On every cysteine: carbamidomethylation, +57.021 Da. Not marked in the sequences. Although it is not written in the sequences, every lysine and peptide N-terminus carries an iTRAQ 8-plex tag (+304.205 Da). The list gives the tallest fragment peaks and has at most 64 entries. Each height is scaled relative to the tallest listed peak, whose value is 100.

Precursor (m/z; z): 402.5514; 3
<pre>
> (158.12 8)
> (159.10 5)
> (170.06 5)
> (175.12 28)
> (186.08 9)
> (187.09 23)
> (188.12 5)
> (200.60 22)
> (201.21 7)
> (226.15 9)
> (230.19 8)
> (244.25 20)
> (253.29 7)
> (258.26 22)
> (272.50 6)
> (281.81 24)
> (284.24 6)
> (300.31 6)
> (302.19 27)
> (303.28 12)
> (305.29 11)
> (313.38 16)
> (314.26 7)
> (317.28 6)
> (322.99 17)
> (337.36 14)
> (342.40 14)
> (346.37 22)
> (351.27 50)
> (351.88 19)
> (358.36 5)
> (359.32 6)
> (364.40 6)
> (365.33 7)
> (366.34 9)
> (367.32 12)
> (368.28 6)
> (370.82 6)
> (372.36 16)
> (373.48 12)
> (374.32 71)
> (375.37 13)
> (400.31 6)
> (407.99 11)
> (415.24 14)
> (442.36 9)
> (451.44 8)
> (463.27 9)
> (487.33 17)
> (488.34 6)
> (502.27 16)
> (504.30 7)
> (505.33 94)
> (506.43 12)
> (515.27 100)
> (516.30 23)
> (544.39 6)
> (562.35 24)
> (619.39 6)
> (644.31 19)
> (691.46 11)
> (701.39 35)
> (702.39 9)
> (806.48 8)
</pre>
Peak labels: y1-NH3 at 158.12, y1 at 175.12, y3++ at 200.60, y4++ at 258.26, y5++ at 322.99, b4-H2O++ at 337.36, b4++ at 346.37, y6++ at 351.27, y3 at 400.31, y7++ at 407.99, b2-H2O at 487.33, b2-H2O 13C at 488.34, b2 at 505.33, b2 13C at 506.43, y4 at 515.27, b3-H2O at 544.39, b3 at 562.35, y5 at 644.31, b4 at 691.46, y6 at 701.39, y6 13C at 702.39, b5 at 806.48
Best match: SLGEDPQR (prob. 99%)
PTMs: only the fixed ones; Calculated monoisotopic mass: 1204.6355 Da; Mass error: -2.6 ppm; Explained intensity: 51%; Source protein: GTP cyclohydrolase 1 (Gch1, P22288); Location: 72-79; Order taken from the database: P6-Q7

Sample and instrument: Organism of origin: Rattus rattus. The sample: material: INS-1E insulinoma cells; strain: INS-1E. The protein sample was treated with trypsin for digestion. The fragmentation method was CID, and the measurements were made on LTQ Orbitrap Velos. Fragment tolerance: 0.5 m/z.